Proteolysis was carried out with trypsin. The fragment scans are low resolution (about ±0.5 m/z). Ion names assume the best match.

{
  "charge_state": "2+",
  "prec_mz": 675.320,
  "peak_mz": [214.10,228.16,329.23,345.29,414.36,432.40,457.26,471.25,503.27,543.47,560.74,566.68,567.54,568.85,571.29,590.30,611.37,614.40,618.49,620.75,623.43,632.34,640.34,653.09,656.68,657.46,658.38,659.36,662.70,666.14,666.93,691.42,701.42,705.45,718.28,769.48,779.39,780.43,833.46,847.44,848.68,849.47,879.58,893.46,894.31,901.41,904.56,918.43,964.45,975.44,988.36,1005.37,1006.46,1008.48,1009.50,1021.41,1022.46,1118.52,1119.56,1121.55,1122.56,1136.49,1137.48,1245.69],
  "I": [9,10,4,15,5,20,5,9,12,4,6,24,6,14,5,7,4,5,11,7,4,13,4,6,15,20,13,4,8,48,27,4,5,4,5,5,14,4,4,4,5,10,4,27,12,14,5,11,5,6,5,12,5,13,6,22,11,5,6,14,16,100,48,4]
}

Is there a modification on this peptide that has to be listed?
No modification to report.

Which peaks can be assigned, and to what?
345.29 = y3 +PTK | 432.40 = y4 +S | 503.27 = y5 +A | 632.34 = y6 +E | 779.39 = y7 +F | 893.46 = y8 +N | 964.45 = y9 +A | 1021.41 = y10 +G | 1136.49 = y11 +D | 568.85 = y11(2+) | 618.49 = y12(2+) +V | 214.10 = b2 +NV | 329.23 = b3 +D | 457.26 = b5 +GA | 571.29 = b6 +N | 718.28 = b7 +F | 847.44 = b8 +E | 918.43 = b9 +A | 1005.37 = b10 +S | 614.40 = y6-H2O | 1118.52 = y11-H2O | 1119.56 = y11-NH3 | 701.42 = b7-NH3 | 901.41 = b9-NH3 | 988.36 = b10-NH3 | 666.14 = parent-H2O(2+) | 780.43 = y7 M+1 | 894.31 = y8 M+1 | 1006.46 = b10 M+1 | 1022.46 = y10 M+1 | 1137.48 = y11 M+1

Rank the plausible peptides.
#1 NVDGANFEASPTK [99%]

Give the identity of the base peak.
m/z 1136.49 is assigned as y11, that is, the last 11 residues (DGANFEASPTK), charge 1+.

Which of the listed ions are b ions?
b2, b3, b5, b6, b7, b8, b9 and b10.